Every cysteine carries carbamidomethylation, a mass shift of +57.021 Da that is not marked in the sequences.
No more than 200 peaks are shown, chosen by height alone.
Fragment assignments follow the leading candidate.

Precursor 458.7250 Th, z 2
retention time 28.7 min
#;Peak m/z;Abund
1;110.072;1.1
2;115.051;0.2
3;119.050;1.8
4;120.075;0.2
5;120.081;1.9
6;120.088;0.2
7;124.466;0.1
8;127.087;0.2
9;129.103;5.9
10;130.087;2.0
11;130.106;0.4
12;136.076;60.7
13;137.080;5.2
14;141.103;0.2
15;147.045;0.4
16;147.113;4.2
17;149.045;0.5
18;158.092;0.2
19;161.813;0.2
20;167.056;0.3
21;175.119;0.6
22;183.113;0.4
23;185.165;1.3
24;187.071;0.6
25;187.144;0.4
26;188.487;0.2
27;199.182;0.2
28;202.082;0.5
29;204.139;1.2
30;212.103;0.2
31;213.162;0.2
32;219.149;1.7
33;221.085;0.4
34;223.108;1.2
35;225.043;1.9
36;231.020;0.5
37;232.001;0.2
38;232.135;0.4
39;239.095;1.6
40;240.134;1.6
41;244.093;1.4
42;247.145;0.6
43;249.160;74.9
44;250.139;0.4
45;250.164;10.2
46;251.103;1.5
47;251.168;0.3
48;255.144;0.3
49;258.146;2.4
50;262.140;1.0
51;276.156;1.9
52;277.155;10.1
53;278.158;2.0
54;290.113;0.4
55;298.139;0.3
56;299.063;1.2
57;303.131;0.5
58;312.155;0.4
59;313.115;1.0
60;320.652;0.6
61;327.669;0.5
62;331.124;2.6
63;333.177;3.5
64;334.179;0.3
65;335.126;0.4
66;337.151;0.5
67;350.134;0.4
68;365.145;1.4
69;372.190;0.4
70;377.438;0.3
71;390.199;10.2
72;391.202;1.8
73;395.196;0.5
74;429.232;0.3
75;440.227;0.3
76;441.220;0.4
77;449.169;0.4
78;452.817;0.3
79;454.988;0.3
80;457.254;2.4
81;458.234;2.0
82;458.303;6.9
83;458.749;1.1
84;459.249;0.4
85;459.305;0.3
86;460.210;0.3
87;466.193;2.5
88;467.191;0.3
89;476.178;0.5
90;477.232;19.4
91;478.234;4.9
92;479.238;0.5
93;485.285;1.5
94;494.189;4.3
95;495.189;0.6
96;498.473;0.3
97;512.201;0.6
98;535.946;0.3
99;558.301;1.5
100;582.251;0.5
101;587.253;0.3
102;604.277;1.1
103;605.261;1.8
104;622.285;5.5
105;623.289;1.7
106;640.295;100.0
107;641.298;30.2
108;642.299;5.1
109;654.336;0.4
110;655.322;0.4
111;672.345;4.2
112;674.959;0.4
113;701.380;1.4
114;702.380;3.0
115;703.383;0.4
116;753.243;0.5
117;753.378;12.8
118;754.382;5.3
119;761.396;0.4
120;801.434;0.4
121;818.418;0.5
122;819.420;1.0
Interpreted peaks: 115.051 internal GG, 129.103 y1-H2O, 130.087 y1-NH3, 130.106 y1-H2O iso1, 136.076 Y immonium, 137.080 Y immonium iso1, 147.113 y1, 187.071 internal GE, 202.082 internal SGG, 223.108 internal YS-CO, 244.093 internal GGE, 249.160 a2, 250.164 a2 iso1, 251.103 internal YS, 251.168 a2 iso2, 258.146 y2-H2O, 276.156 y2, 277.155 b2, 278.158 b2 iso1, 320.652 y6^2, 331.124 internal SGGE, 333.177 y3, 334.179 y3 iso1, 365.145 internal YSGG, 372.190 y4-H2O, 390.199 y4, 391.202 y4 iso1, 477.232 y5, 478.234 y5 iso1, 479.238 y5 iso2, 622.285 y6-H2O, 623.289 y6-H2O iso1, 640.295 y6, 641.298 y6 iso1, 642.299 y6 iso2, 753.378 y7, 754.382 y7 iso1
Top hit: YIYSGGEK
Match confidence: 99%
Mods: none; Molecular formula: C42H61N9O14; Explained intensity: 84%; Source protein: Suppressor of cytokine signaling 3 (SOCS3, O14543); Protein positions: 166-173; Precursor neutral mass: 915.435 Da; Order not fixed by the main ion series: none

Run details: Sample from Homo sapiens. Fragmentation was carried out by HCD.